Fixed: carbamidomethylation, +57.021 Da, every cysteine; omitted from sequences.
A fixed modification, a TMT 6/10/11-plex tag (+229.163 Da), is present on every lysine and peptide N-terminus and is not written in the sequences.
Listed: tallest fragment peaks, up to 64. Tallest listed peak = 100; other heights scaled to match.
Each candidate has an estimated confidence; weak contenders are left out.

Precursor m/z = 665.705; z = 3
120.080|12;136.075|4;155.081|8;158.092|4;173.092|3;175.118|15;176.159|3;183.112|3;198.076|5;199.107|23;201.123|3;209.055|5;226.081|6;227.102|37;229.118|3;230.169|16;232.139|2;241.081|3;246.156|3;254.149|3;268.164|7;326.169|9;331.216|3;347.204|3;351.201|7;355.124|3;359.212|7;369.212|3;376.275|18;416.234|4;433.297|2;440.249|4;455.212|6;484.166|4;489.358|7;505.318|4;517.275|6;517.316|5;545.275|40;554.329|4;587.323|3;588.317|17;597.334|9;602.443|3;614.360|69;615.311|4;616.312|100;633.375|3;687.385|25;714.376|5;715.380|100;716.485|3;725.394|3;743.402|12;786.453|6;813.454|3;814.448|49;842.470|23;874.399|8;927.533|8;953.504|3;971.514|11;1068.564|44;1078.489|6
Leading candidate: EGEAVVLPEVEPGLTAR
Est. probability: 99%
Molecular formula: C85[13C]4H148N21[15N]O29
Matched intensity: 83%
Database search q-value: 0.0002
Source protein: Syndecan-1 (SDC1, P18827)
Protein positions: 101-117
Organism: Homo sapiens
Order not fixed by the main ion series: P12-L14
Peak labels: 616.312 -> b4, 715.380 -> b5, 614.360 -> y6, 814.448 -> b6, 1068.564 -> y10, 545.275 -> b3, 227.102 -> int(PE), 687.385 -> a5, 199.107 -> int(PE-CO), 842.470 -> y8, 588.317 -> a4, 230.169 -> whole tag, 175.118 -> y1, 743.402 -> y7, 971.514 -> y9, 597.334 -> y6-NH3, 326.169 -> int(PEV), 155.081 -> int(PG), 927.533 -> b7, 359.212 -> b1, 268.164 -> int(PGL), 455.212 -> int(PEVE), 786.453 -> a6, 517.275 -> a3, 158.092 -> y1-NH3, 416.234 -> b2, 440.249 -> int(PGLTA), 229.118 -> int(EV), 369.212 -> int(PGLT), 246.156 -> y2, 725.394 -> y7-H2O, 953.504 -> y9-H2O, 347.204 -> y3, 201.123 -> int(EV-CO), 173.092 -> int(TA), 331.216 -> a1

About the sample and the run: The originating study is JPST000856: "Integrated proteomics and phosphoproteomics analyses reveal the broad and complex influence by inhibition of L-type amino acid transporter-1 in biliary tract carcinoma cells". Species sampled: Homo sapiens. Sample conditions: strain: KKU-213; material: biliary tract cancer cells; extract: whole proteome. Digest: trypsin. What were the spectra measured on? Q Exactive.